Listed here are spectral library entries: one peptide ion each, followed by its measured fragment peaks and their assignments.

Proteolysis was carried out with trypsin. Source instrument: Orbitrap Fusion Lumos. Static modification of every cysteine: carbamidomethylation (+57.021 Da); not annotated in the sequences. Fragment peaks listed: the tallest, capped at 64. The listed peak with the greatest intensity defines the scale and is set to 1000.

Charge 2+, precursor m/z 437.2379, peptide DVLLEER
110.071 | 91; 116.071 | 18; 120.081 | 84; 127.086 | 70; 129.065 | 14; 129.102 | 50;
130.086 | 33; 133.043 | 40; 136.076 | 51; 142.086 | 52; 147.112 | 22; 152.241 | 15;
153.103 | 18; 155.118 | 24; 158.092 | 59 y1-NH3; 162.091 | 40; 169.096 | 50; 170.081 | 21;
175.119 | 220 y1; 178.190 | 55; 185.165 | 20; 187.107 | 1000 a2; 193.680 | 18; 195.076 | 42;
197.129 | 53; 199.180 | 75 internal LL-CO; 213.087 | 33; 215.102 | 227 b2; 223.155 | 58; 226.119 | 42;
227.174 | 31 internal LL; 229.100 | 30; 230.128 | 34; 231.112 | 38; 243.133 | 25 internal LE; 246.127 | 306;
248.138 | 30; 249.122 | 28; 251.150 | 140; 259.108 | 74; 270.159 | 42; 274.121 | 101;
277.119 | 32; 290.161 | 31; 302.161 | 43; 304.160 | 238 y2; 320.172 | 67; 322.187 | 74;
326.463 | 23; 328.188 | 29 b3; 338.183 | 35; 346.174 | 20; 356.685 | 20; 369.225 | 73;
398.168 | 44; 415.190 | 37 y3-H2O; 419.185 | 32; 419.242 | 41; 433.204 | 301 y3; 546.287 | 500 y4;
581.326 | 22; 597.318 | 137; 642.349 | 24 y5-NH3; 659.371 | 858 y5
Estimated confidence: good

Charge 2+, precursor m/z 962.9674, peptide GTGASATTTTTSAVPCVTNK
129.102 | 33 y1-H2O; 147.113 | 17 y1; 153.889 | 14; 159.076 | 31 b2; 185.091 | 38; 194.556 | 14;
198.087 | 71 b3-H2O; 216.097 | 40 b3; 226.118 | 17; 241.130 | 16; 242.114 | 46; 258.091 | 93 internal PC;
259.137 | 27 a4; 261.155 | 47 y2; 266.148 | 21; 269.121 | 17 b4-H2O; 287.135 | 55 b4; 299.135 | 30;
313.150 | 24; 325.149 | 24; 338.144 | 31; 343.158 | 25; 352.160 | 19; 356.155 | 51 b5-H2O;
357.158 | 138 internal VPC; 362.202 | 83 y3; 370.168 | 20; 409.184 | 23; 427.193 | 48 b6-H2O; 439.192 | 31;
440.195 | 41; 444.203 | 23; 453.208 | 21; 458.209 | 54 internal PCVT; 461.267 | 37 y4; 500.220 | 18;
510.228 | 39; 527.247 | 31; 528.241 | 45 b7-H2O; 546.258 | 24 b7; 554.246 | 24; 555.229 | 20;
572.252 | 24 internal PCVTN; 573.225 | 31; 590.260 | 20; 611.285 | 30; 621.301 | 25 y5; 628.296 | 26;
629.284 | 40 b8-H2O; 647.297 | 20 b8; 700.343 | 36 y6-H2O; 701.328 | 107 y6-NH3; 718.353 | 1000 y6; 719.222 | 31;
810.888 | 19 y16-H2O++; 817.420 | 88 y7; 889.463 | 26; 975.484 | 81 y9; 1076.536 | 69 y10; 1137.001 | 18;
1177.593 | 65 y11; 1278.622 | 35 y12; 1279.646 | 23; 1380.686 | 20
Estimated confidence: firm

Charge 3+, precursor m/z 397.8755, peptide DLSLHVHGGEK
102.055 | 18 immonium E; 110.071 | 299 immonium H; 120.081 | 51; 129.102 | 148 y1-H2O; 130.086 | 93 y1-NH3; 138.066 | 14;
138.091 | 31; 141.102 | 78; 147.113 | 122 y1; 156.102 | 72; 166.060 | 33; 173.128 | 243;
175.118 | 21; 183.113 | 96; 184.097 | 33; 191.116 | 13; 195.088 | 39 internal HG; 201.123 | 1000 a2;
209.140 | 86 internal HV-CO; 223.156 | 15 internal LH-CO; 229.118 | 46 b2; 234.099 | 12; 234.122 | 16; 237.134 | 120 internal HV;
240.134 | 23; 251.150 | 47 internal LH; 252.109 | 20 internal HGG; 258.145 | 29 y2-H2O; 276.154 | 15 y2; 294.157 | 15 internal VHG;
298.139 | 16 b3-H2O; 309.145 | 18; 313.669 | 13 y6++; 320.171 | 102 internal SLH-H2O; 333.176 | 44 y3; 338.182 | 220 internal SLH;
344.678 | 18; 353.155 | 14; 356.182 | 45; 364.678 | 20; 381.150 | 104 internal HGGE; 390.197 | 218 y4;
409.255 | 21; 430.227 | 12 b8++; 437.251 | 44 internal SLHV; 455.981 | 12; 473.251 | 17 y9-H2O++; 480.221 | 32;
488.236 | 16; 503.712 | 12; 509.249 | 48 y5-H2O; 527.256 | 361 y5; 591.289 | 20; 608.313 | 24 y6-H2O;
617.279 | 57; 626.325 | 316 y6; 635.300 | 20; 647.332 | 16; 745.368 | 60 y7-H2O; 763.383 | 596 y7;
780.603 | 12; 817.395 | 18; 876.469 | 71 y8; 963.504 | 146 y9
Estimated confidence: firm